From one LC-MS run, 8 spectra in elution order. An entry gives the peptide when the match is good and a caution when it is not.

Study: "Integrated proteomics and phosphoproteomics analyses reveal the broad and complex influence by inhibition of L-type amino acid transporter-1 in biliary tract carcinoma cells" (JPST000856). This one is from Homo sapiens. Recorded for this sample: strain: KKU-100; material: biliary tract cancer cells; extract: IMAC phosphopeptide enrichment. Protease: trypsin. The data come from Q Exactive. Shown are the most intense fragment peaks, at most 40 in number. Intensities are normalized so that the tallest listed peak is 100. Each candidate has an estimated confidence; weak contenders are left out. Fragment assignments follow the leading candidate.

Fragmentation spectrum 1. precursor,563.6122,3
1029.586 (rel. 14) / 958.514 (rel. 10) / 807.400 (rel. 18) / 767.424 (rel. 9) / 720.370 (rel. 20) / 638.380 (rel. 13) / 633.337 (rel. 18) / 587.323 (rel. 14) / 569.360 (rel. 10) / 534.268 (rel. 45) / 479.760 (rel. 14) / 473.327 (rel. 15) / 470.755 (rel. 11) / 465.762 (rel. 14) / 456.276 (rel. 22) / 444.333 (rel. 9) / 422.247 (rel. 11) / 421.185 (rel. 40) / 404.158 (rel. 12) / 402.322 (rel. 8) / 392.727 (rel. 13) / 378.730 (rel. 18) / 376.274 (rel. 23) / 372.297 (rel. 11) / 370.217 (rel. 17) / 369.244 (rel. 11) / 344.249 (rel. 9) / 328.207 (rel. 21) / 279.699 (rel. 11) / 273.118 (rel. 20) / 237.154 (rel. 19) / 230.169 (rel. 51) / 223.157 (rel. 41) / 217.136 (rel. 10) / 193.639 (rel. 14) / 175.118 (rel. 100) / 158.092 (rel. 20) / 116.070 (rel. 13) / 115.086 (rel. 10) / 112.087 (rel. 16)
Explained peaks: 175.118 y1 +R, 421.185 y3 +MD, 534.268 y4 +I, 633.337 y5 +V, 720.370 y6 +S, 807.400 y7 +S, 193.639 b1^2+ +[+229.1629]-R, 237.154 b2^2+ +S, 158.092 y1-NH3, 273.118 y2-NH3, 404.158 y3-NH3, 456.276 b2-NH3, 569.360 b3-NH3, 328.207 b4-H3PO4^2+, 392.727 b5-H3PO4^2+, 958.514 b7-H3PO4, 479.760 b7-H3PO4^2+, 112.087 imm. R-NH3, 230.169 intact tag
Top candidate: [+229.1629]-RSLS[+79.9663]ESSVIMDR
Confidence: 99%
Formula: C63[13C]4H119N19[15N]O26PS | Calculated mass: 1687.8167 Da | Matched intensity: 62% | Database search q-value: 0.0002

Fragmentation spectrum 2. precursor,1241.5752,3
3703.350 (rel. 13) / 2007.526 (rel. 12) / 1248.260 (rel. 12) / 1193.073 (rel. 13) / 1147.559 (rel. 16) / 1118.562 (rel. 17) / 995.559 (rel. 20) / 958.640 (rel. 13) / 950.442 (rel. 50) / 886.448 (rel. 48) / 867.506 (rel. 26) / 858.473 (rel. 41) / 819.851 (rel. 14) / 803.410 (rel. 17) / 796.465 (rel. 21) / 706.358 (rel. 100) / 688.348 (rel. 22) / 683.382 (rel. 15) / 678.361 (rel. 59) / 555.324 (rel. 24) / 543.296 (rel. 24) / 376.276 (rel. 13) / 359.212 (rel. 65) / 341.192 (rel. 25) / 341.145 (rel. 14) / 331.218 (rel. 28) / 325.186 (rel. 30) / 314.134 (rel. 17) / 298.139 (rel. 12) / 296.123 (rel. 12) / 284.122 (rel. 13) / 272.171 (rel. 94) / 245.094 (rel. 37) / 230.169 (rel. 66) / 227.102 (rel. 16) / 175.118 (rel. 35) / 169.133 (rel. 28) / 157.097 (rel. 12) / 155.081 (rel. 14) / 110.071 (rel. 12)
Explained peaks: 175.118 y1 +R, 272.171 y2 +P, 359.212 b1 +[+229.1629]-E, 543.296 b3 +PS, 706.358 b4 +Y, 803.410 b5 +P, 950.442 b6 +M[+15.9949], 341.192 y3-H3PO4, 555.324 y5-H3PO4, 683.382 y6-H3PO4, 796.465 y7-H3PO4, 867.506 y8-H3PO4, 995.559 y9-H3PO4, 688.348 b4-H2O, 886.448 b6-CH4SO, 331.218 a1, 678.361 a4, 155.081 int PG, 227.102 int PE, 245.094 int PM[+15.9949], 284.122 int PGE, 296.123 int PES-H2O, 298.139 int APE, 314.134 int PES, 325.186 int PVQ, 230.169 intact tag
Top candidate: [+229.1629]-EPSYPM[+15.9949]PVQETQAPESPGENSEQALQTLS[+79.9663]PR
Confidence: 90%
Formula: C152[13C]4H246N40[15N]O60PS | Calculated mass: 3721.7022 Da | Matched intensity: 79%

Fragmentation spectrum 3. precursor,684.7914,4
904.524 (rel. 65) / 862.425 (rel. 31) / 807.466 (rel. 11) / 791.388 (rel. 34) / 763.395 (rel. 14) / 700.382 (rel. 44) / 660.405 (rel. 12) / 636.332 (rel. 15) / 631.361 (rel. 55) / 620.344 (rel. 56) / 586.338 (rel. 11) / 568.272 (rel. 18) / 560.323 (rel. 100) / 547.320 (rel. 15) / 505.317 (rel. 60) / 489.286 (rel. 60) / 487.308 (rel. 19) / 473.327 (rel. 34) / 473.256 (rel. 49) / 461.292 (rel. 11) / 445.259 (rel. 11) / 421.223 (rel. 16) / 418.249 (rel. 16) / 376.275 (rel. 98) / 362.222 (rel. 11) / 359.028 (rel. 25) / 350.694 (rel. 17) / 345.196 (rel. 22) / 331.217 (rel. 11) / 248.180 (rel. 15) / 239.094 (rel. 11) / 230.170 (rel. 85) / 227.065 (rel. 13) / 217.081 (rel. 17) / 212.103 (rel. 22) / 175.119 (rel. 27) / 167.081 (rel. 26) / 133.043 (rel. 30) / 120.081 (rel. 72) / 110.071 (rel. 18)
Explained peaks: 376.275 y1 +K[+229.1629], 505.317 y2 +E, 620.344 y3 +D, 331.217 b1 +[+229.1629]-T, 418.249 b2 +S, 489.286 b3 +A, 560.323 b4 +A, 631.361 b5 +A, 791.388 b6 +C[+57.0215], 862.425 b7 +A, 487.308 y2-H2O, 461.292 a3, 763.395 a6, 120.081 imm. F, 133.043 imm. C(cam), 230.170 intact tag
Top candidate: [+229.1629]-TSAAAC[+57.0215]AVT[+79.9663]DLS[+79.9663]DDSDFDEK[+229.1629]
Confidence: 45%
Other candidates: [+229.1629]-TSAAAC[+57.0215]AVT[+79.9663]DLSDDS[+79.9663]DFDEK[+229.1629] 25%; [+229.1629]-TSAAAC[+57.0215]AVTDLS[+79.9663]DDS[+79.9663]DFDEK[+229.1629] 25%
Localization is not certain.

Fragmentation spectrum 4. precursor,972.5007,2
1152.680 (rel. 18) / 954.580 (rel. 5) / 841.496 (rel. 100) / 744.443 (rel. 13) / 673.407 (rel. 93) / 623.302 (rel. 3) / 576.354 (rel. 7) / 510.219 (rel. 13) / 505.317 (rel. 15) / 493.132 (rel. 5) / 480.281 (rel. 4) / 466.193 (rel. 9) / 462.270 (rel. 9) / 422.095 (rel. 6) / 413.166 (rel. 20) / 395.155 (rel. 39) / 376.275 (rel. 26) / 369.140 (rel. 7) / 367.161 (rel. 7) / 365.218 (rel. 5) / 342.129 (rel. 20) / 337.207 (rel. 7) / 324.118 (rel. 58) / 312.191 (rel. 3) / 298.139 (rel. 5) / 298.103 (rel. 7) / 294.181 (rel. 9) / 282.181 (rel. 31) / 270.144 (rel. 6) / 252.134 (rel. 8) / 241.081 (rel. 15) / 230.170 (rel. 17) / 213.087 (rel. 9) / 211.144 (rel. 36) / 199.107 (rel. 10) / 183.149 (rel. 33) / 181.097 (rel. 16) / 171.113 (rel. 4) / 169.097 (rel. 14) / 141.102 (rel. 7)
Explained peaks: 376.275 y1 +K[+229.1629], 505.317 y2 +E, 576.354 y3 +A, 673.407 y4 +P, 744.443 y5 +A, 841.496 y6 +P, 954.580 y7 +I, 1152.680 y9 +PT, 241.081 b2-H3PO4, 342.129 b3-H3PO4, 422.095 b3-H2O, 413.166 b4-H3PO4, 493.132 b4-H2O, 510.219 b5-H3PO4, 623.302 b6-H3PO4, 141.102 int AP-CO, 169.097 int AP, 171.113 int PT-CO, 181.097 int PT-H2O, 183.149 int PL-CO, 199.107 int PT, 211.144 int PL, 252.134 int TAP-H2O, 270.144 int TAP, 282.181 int APL, 294.181 int PTI-H2O, 298.139 int PAE, 312.191 int PTI, 480.281 int PLAPT, 230.170 intact tag
Top candidate: [+42.0106]-S[+79.9663]ETAPLAPTIPAPAEK[+229.1629]
Confidence: 95%
Formula: C81[13C]4H140N18[15N]O30P | Calculated mass: 1942.9856 Da | Matched intensity: 78%

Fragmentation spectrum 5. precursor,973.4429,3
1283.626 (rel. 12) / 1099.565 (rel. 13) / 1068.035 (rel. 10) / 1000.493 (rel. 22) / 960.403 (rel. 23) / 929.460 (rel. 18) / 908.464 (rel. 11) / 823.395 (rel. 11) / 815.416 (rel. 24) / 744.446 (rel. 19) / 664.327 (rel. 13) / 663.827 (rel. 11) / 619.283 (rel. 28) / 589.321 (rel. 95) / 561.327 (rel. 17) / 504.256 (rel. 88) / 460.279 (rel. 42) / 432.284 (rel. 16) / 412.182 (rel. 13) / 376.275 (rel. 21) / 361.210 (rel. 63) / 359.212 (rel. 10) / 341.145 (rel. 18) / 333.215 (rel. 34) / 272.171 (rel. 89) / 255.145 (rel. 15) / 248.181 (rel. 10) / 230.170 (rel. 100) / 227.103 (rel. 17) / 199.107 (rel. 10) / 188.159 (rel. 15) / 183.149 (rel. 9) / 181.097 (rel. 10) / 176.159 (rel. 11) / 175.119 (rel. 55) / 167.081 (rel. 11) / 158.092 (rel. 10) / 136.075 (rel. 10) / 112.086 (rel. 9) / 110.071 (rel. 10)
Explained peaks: 175.119 y1 +R, 272.171 y2 +P, 361.210 b1 +[+229.1629]-M, 460.279 b2 +V, 589.321 b3 +E, 815.416 b5 +PE, 929.460 b6 +N, 1000.493 b7 +A, 1099.565 b8 +V, 158.092 y1-NH3, 255.145 y2-NH3, 504.256 y4-H3PO4, 619.283 y5-H3PO4, 960.403 y8-H3PO4, 663.827 y11-H3PO4^2+, 333.215 a1, 432.284 a2, 561.327 a3, 199.107 int EP-CO, 227.103 int EP, 341.145 int PEN, 412.182 int PENA, 112.086 imm. R-NH3, 136.075 imm. Y, 230.170 intact tag, 664.327 y11-H3PO4^2+ M+1
Top candidate: [+229.1629]-MVEPENAVTIT[+79.9663]PLRPEDDYS[+79.9663]PR
Confidence: 85%
Other candidates: [+229.1629]-MVEPENAVT[+79.9663]ITPLRPEDDYS[+79.9663]PR 15%
Localization is not certain.
Formula: C117[13C]4H195N30[15N]O46P2S | Calculated mass: 2917.3173 Da | Matched intensity: 83%

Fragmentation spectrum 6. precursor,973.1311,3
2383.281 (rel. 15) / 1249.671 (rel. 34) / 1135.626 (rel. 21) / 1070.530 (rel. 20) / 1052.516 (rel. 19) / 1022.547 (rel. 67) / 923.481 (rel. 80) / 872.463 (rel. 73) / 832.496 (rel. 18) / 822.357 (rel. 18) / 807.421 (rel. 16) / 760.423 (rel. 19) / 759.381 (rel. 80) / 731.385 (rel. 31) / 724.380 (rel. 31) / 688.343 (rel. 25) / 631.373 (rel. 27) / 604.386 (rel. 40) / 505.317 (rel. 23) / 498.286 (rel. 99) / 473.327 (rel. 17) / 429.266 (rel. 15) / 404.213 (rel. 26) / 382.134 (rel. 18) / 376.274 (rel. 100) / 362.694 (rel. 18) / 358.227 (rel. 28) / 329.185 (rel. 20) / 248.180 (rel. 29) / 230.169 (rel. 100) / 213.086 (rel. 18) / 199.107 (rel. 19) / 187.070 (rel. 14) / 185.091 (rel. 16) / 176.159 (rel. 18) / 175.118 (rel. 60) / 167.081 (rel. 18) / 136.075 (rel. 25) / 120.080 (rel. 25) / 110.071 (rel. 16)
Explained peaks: 376.274 y1 +K[+229.1629], 505.317 y2 +E, 604.386 y3 +V, 832.496 y5 +EV, 688.343 b4, 759.381 b5 +A, 872.463 b6 +L, 731.385 a5, 230.169 intact tag
Top candidate: [+229.1629]-EQNSALPTS[+79.9663]SQDEELM[+15.9949]EVVEK[+229.1629]
Confidence: 35%
Other candidates: [+229.1629]-EQNSALPTSS[+79.9663]QDEELM[+15.9949]EVVEK[+229.1629] 30%; [+229.1629]-EQNSALPT[+79.9663]SSQDEELM[+15.9949]EVVEK[+229.1629] 25%
Localization is not certain.

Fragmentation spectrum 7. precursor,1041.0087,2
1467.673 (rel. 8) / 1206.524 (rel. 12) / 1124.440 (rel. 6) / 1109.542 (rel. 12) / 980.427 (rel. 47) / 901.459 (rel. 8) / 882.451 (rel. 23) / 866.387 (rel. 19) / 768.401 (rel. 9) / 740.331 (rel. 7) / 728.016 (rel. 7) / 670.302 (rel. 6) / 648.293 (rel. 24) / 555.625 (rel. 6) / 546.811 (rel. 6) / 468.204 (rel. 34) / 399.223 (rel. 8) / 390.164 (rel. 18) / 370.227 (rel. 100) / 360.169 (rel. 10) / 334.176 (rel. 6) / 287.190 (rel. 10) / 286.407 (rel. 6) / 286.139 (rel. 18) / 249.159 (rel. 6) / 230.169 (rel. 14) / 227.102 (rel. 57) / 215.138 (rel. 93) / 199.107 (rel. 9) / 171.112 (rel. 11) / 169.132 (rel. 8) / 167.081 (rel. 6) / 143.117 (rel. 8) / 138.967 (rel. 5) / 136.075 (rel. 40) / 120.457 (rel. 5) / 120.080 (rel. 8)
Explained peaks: 215.138 y2 +PV, 287.190 b1 +[+229.1629]-G, 468.204 b2 +T[+79.9663], 866.387 b6, 980.427 b7 +N, 1206.524 b9 +PE, 370.227 b2-H3PO4, 648.293 b4-H2O, 768.401 b6-H3PO4, 882.451 b7-H3PO4, 143.117 int LG-CO, 171.112 int LG, 199.107 int PT, 227.102 int PE, 286.139 int GLD, 334.176 int YLG, 390.164 int PEY, 399.223 int LGLD, 136.075 imm. Y, 230.169 intact tag
Top candidate: [+229.1629]-GT[+79.9663]PTAENPEYLGLDVPV
Confidence: 90%
Formula: C87[13C]4H143N19[15N]O33P | Calculated mass: 2079.9969 Da | Matched intensity: 82% | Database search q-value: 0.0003

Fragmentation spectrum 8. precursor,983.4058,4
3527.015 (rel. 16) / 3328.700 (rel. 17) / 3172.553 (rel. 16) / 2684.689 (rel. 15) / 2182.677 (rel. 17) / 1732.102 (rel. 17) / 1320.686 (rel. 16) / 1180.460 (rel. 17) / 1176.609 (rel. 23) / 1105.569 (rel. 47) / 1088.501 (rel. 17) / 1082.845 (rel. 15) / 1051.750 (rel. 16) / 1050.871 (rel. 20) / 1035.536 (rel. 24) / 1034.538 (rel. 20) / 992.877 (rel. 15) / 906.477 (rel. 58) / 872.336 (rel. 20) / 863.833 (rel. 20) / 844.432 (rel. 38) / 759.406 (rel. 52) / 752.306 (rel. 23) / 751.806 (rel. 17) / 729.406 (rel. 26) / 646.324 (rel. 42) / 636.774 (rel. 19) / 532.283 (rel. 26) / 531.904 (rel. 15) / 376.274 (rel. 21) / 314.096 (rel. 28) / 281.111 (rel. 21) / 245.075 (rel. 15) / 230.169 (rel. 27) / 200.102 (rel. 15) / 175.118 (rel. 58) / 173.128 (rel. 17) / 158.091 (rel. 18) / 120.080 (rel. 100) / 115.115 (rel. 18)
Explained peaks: 175.118 y1 +R, 532.283 y5, 646.324 y6 +N, 759.406 y7 +L, 906.477 y8 +F, 1034.538 y9 +Q, 1105.569 y10 +A, 1176.609 y11 +A, 729.406 b4, 844.432 b5 +D, 1088.501 b7 +ED, 158.091 y1-NH3, 636.774 b9-H3PO4^2+, 751.806 b11-H3PO4^2+, 1050.871 b16-NH3^2+, 200.102 int AQ, 245.075 int ED, 120.080 imm. F, 230.169 intact tag, 752.306 b11-H3PO4^2+ M+1, 1035.536 y9 M+1
Top candidate: [+229.1629]-VREDDEDS[+79.9663]DDDGSDEEIDES[+79.9663]LAAQFLNSGNVR
Confidence: 55%
Other candidates: [+229.1629]-VREDDEDS[+79.9663]DDDGS[+79.9663]DEEIDESLAAQFLNSGNVR 35%
Localization is not certain.